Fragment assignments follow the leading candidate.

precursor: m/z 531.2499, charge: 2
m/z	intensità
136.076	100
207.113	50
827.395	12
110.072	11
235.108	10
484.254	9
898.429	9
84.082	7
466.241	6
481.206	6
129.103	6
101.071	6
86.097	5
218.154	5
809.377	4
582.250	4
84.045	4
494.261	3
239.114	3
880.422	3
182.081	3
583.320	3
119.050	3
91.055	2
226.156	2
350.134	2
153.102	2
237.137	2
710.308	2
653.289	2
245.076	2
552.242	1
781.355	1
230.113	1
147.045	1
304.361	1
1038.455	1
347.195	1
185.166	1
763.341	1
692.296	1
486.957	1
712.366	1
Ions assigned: 347.195 (y3+ +TQV); 484.254 (y4+ +H); 583.320 (y5+ +V); 712.366 (y6+ +E); 827.395 (y7+ +D); 898.429 (y8+ +A); 235.108 (b2+ +YA); 350.134 (b3+ +D); 466.241 (y4-H2O+); 809.377 (y7-H2O+); 880.422 (y8-H2O+); 207.113 (a2+); 230.113 (internal TQ); 237.137 (internal VH); 239.114 (internal HT); 245.076 (internal DE); 481.206 (internal DEVH); 84.045 (imm. E-H2O); 101.071 (imm. Q); 110.072 (imm. H); 136.076 (imm. Y)
Rank 1: YADEVHTQV 0.99
PTMs: none
Calculated monoisotopic mass: 1060.4825 Da
Error: +2.5 ppm
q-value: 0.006
Protein: Serpin B8 (SERPINB8, P50452)
Protein positions: 207-215
Protein's organism: Homo sapiens
Stretches of unproven order: T7-V9

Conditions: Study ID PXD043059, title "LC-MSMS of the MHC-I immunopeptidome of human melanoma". This one is from Homo sapiens. Conditions of this sample: extract: MHC class I immunoprecipitated peptides. The peptides were measured without protease digestion. Spectra were acquired on orbitrap.